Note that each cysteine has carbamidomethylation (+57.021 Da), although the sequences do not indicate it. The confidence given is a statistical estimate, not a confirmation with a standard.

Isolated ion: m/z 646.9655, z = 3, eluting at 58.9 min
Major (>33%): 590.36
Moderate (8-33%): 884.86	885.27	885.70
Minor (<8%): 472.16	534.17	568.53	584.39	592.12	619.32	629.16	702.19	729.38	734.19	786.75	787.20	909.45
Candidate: GLPVDIHCDETDDPLSR (strong, 90%)
PTMs: only the fixed ones; Formula: C80H127N23O31S; Share of listed intensity explained: 77%; Observed mass: 1937.875 Da
Peak annotations: 584.39 y15-H2O+++; 590.36 y15+++; 786.75 y13++; 884.86 y15++

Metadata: In terms of species, the sample is from Rhizobium cf. leguminosarum. Recorded for this sample: material: whole cell lysate; treatment: sulfoquinovose. Protease: trypsin. Mass spectrometer: LTQ Orbitrap Elite. Fragmentation method: CID. Expect fragment mass errors of up to 0.5 m/z.